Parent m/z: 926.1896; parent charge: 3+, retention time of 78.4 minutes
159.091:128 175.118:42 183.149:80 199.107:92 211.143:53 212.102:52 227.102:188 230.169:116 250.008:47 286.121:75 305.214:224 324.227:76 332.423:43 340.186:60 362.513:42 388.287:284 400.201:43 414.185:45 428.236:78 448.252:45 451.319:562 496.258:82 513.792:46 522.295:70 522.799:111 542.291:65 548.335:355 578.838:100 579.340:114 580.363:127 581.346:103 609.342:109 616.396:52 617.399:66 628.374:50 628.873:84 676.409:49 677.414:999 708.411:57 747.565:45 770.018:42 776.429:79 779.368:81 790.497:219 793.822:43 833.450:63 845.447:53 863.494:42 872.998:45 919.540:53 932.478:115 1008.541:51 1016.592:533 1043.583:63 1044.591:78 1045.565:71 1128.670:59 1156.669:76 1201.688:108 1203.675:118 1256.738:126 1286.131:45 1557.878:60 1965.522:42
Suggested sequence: DK(tmtpro)PMGPLLVATFWPELPEK(tmtpro)
P(correct): 99%
Chemical formula: C119[13C]14H208N24[15N]4O33S; Mass error: -2.2 ppm; Matched intensity: 65%; Bonds covered: 12 of 18; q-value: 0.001; Source protein: 72 kDa type IV collagenase (MMP2, P08253); Protein positions: 501-519; Protein's organism: Homo sapiens
Peak identities:
y_3: 677.414
y_1: 451.319
y_6: 1016.592
b_2: 548.335
intact tag: 305.214
y_4: 790.497
internal PE: 227.102
imm. W: 159.091
y_2: 580.363
b_8++ 13C: 579.340
internal PMGPLL: 609.342
b_8++: 578.838
internal PE-CO: 199.107
internal PMGPL: 496.258
internal PL-CO: 183.149
b_4: 776.429
b_7 13C: 1044.591
internal PLL: 324.227
b_8: 1156.669
internal PMG: 286.121
b_7++: 522.295
b_7: 1043.583
b_5: 833.450
internal PEL: 340.186
a_8: 1128.670
internal PL: 211.143
y_5: 919.540
b_9++: 628.374

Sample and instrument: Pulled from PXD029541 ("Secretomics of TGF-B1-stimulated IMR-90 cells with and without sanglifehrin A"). Species of origin: Homo sapiens. Conditioned medium (secretome) of IMR-90 fibroblasts; trypsin digestion, TMT labelling, pooling and fractionation; LC-MS/MS on an Orbitrap Fusion Lumos. Sample conditions: strain: IMR-90; material: lung fibroblast culture supernatant (secretome); method: TMT multiplexed, Orbitrap Fusion Lumos; extract: tryptic peptides. Digestion protease: trypsin.